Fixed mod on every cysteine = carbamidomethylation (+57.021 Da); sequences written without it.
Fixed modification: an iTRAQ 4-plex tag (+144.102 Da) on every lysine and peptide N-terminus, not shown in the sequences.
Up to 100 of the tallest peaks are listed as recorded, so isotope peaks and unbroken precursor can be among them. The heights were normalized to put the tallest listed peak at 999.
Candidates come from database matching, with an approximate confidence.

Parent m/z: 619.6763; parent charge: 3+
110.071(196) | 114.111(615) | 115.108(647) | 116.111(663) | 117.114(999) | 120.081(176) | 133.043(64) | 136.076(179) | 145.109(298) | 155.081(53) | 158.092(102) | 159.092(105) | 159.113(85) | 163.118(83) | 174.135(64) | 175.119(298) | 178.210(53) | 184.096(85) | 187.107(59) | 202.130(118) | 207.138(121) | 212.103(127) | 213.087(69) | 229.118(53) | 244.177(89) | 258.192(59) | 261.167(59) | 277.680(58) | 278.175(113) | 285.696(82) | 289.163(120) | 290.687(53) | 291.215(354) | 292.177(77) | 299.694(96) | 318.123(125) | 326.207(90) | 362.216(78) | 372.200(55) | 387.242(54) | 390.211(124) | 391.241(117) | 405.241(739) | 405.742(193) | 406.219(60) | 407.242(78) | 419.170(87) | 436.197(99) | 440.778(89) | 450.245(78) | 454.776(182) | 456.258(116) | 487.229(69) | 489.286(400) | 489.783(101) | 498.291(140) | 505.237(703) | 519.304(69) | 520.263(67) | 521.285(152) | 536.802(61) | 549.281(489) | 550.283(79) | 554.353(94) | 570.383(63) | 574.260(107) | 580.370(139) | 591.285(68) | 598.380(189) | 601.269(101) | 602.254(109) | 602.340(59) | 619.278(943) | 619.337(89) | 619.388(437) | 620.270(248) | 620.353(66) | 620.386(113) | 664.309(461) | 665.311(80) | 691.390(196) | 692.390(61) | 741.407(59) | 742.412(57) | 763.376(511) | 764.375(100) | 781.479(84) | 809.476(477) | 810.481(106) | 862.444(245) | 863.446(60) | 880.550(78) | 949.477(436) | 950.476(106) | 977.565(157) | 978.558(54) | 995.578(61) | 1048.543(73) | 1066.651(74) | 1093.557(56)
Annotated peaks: 117.114 [tag reporter], 405.241 [b6 2+], 116.111 [tag reporter], 115.108 [tag reporter], 114.111 [tag reporter], 763.376 [y6], 549.281 [y4], 809.476 [b6], 664.309 [y5], 949.477 [y8], 489.286 [b8-H2O 2+], 175.119 [y1], 145.109 [whole tag], 862.444 [y7], 405.742 [b6 2+ M+1], 598.380 [b4], 454.776 [b7 2+], 977.565 [b8-H2O], 498.291 [b8 2+], 580.370 [b4-H2O], 212.103 [internal PN], 318.123 [y2-NH3], 810.481 [b6 M+1], 950.476 [y8 M+1], 158.092 [y1-NH3], 489.783 [b8-H2O 2+ M+1], 764.375 [y6 M+1], 436.197 [y3], 299.694 [b4 2+], 419.170 [y3-NH3], 159.113 [internal VS-CO], 781.479 [a6], 665.311 [y5 M+1], 550.283 [y4 M+1], 1048.543 [y9], 133.043 [immonium C(cam)], 570.383 [a4], 995.578 [b8], 863.446 [y7 M+1], 187.107 [internal VS], 229.118 [internal DL], 290.687 [b4-H2O 2+]
Candidate: RVPTPNVSVVDLTCR (99%)
PTMs: only the fixed ones | Molecular formula: C76[13C]3H137N24[15N]O24S | Calculated monoisotopic mass: 1856.0060 Da | Precursor mass error: +0.6 ppm | Neutral mass: 1856.007 Da

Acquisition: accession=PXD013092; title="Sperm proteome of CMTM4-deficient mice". Species sampled: Mus musculus. Experimental condition: material: sperm; itraq mix: Cmtm4 knockout and wild type. The protease used was trypsin. Which instrument? Q Exactive.